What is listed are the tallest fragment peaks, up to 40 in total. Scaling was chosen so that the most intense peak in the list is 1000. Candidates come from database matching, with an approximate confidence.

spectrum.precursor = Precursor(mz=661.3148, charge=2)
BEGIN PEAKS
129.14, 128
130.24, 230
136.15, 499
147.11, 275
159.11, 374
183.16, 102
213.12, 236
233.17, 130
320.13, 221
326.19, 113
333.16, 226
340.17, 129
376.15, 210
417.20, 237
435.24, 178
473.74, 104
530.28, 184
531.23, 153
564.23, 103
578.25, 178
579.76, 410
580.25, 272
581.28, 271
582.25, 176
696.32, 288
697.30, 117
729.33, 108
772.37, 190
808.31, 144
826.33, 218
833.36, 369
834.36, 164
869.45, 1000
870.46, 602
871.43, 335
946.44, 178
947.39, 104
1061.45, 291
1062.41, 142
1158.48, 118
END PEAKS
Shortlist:
* YPDLHDTFWK | 0.99
Elemental formula: C64H84N14O17
Error: +0.9 ppm
Explained intensity: 45%
Protein: Putative nickel-containing superoxide dismutase (NISOD) (Tery_0891, Q117N2)
Stretches of unproven order: T7-F8
Peaks accounted for: 129.14 y1-18, 147.11 y1, 159.11 imm. W, 233.17 a2, 333.16 y2, 376.15 b3, 417.20 y6^2+, 473.74 y7^2+, 564.23 y4-17, 579.76 y9^2+, 581.28 y4, 696.32 y5, 697.30 y5 iso1, 833.36 y6, 834.36 y6 iso1, 946.44 y7, 947.39 y7 iso1, 1061.45 y8, 1062.41 y8 iso1, 1158.48 y9

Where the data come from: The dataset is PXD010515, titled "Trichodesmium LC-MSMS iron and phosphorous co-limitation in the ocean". Sample source (organism): Trichodesmium erythraeum IMS101. Sample conditions: strain: IMS101. The enzyme used for digestion was trypsin. Source instrument: Orbitrap Fusion. Expect fragment mass errors of up to 0.5 m/z.